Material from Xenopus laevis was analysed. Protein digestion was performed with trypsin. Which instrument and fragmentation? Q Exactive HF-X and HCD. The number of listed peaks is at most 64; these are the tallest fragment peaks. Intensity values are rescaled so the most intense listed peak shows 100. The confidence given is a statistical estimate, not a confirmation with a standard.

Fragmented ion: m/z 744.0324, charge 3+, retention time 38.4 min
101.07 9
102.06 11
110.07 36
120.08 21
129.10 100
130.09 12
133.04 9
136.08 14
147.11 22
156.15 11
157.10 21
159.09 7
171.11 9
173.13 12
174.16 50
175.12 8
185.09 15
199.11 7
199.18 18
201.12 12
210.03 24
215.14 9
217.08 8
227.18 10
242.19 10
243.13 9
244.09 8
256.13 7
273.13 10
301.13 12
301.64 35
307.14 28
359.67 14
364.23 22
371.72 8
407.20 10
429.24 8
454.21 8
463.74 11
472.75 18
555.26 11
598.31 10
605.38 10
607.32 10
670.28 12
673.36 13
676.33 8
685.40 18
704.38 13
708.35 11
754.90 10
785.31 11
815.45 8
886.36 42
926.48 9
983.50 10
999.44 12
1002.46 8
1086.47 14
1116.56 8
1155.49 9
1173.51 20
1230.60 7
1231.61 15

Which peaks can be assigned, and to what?
y1 = 147.11, y2 = 307.14, y3 = 454.21, y4 = 555.26, y5 = 670.28, y6 = 785.31, y7 = 886.36, y8 = 999.44, y9 = 1086.47, y10 = 1173.51, y17^2 = 1002.46, b2 = 227.18, b3 = 364.23, b5 = 605.38, b6^2 = 371.72, b7^2 = 429.24, b8^2 = 472.75, y1-H2O = 129.10, y1-NH3 = 130.09, y10-H2O = 1155.49, b8-H2O = 926.48, b8-H2O^2 = 463.74, b11-H2O^2 = 607.32, a2 = 199.18, imm(Q) = 101.07, imm(H) = 110.07, imm(F) = 120.08, imm(C(cam)) = 133.04

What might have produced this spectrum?
ILHLQHN(deam)SISSITDDTFC(cam)K
Posterior probability: 98%

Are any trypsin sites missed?
Missed sites: 0.

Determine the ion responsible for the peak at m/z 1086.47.
The peak at m/z 1086.47 comes from y9, that is, the last 9 residues (SITDDTFCK), charge 1+.

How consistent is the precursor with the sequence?
Theoretical m/z = 744.0318, thus error = +0.8 ppm.